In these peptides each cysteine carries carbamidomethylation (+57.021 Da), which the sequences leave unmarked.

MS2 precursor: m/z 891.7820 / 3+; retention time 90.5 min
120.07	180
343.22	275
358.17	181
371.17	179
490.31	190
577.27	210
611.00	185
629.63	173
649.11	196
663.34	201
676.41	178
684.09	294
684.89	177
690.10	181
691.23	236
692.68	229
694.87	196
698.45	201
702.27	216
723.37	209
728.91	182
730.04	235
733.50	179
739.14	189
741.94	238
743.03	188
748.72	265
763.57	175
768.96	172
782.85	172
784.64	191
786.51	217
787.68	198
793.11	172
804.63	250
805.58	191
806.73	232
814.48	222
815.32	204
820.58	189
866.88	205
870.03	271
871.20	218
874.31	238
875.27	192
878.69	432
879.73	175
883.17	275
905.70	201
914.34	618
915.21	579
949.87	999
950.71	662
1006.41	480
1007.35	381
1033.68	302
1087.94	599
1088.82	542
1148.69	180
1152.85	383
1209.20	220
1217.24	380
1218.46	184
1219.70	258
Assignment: AAVEEYLAAQNFFADKTNLSFPAR
Confidence: near certain
PTMs: none | Molecular formula: C122H181N31O37 | Monoisotopic mass: 2672.3235 Da | Precursor mass error: +0.3 ppm | Order not shown by the fragments: A1-E4, N11-F12, K16-T17, N18-L19, P22-R24
Ion assignments:
120.07: imm. F
343.22: y3+
371.17: b4+
490.31: y4+
577.27: y5+
663.34: b6+
684.09: y12++
763.57: b14++
786.51: y7-H2O+
804.63: y7+
814.48: y14++
878.69: y15++
905.70: y8+ or y16-NH3++
914.34: y16++
949.87: y17++
1006.41: y18++
1033.68: y9+
1087.94: y19++
1148.69: y10+
1219.70: y11+

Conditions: In terms of species, the sample is from Toxoplasma gondii. Cryo-EM structures of the Toxoplasma gondii conoid complexes were determined and conoid proteins identified. Proteomics of isolated conoid preparations (gel-separated, pooled sections) supported protein identification; a single run is deposited. The proteins were cleaved with trypsin. Instrument | Orbitrap Eclipse. Fragments were measured at unit resolution, so match them within 0.5 m/z.